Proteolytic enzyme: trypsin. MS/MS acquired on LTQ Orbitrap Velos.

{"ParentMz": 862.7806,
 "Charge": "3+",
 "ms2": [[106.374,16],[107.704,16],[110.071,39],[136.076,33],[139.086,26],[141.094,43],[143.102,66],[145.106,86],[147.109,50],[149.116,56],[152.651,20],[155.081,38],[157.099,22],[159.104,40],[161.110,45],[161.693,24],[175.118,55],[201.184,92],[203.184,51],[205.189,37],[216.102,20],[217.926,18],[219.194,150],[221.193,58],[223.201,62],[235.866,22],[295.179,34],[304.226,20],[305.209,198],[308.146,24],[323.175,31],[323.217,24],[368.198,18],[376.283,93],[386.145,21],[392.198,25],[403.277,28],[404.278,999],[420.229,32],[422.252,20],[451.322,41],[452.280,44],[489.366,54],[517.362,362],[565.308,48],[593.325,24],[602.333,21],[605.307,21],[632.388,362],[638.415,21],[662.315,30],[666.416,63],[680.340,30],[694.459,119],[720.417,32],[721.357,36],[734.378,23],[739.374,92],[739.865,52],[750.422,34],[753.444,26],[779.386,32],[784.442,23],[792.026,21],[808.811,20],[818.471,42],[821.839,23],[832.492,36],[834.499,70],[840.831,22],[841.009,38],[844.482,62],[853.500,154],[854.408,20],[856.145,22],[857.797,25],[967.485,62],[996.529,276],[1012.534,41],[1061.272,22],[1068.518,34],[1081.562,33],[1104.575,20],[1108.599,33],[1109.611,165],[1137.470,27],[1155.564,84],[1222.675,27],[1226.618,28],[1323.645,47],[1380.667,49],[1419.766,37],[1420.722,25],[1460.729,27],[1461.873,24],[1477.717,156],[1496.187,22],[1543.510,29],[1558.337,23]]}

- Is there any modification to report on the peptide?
  Yes, it carries an iTRAQ 8-plex tag on the N-terminus.

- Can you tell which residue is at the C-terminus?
  Arginine [R].

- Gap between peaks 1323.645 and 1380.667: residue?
  Peak-to-peak difference 57.022; matches glycine (G), residue mass 57.021.

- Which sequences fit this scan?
  (itraq8)-FTLSQDIPGPASTSTVDINYR (prob. 99%)

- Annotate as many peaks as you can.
  136.08 imm(Y), 175.12 y1, 452.28 b1, 565.31 y4, 638.42 a3, 662.32 y5-H2O, 666.42 b3, 680.34 y5, 739.37 y14++, 753.44 b4, 967.49 y8, 996.53 b6, 1068.52 y9, 1109.61 b7, 1155.56 y10, 1226.62 y11, 1323.65 y12, 1380.67 y13, 1460.73 y14-NH3, 1477.72 y14

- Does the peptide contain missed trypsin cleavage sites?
  The peptide contains none.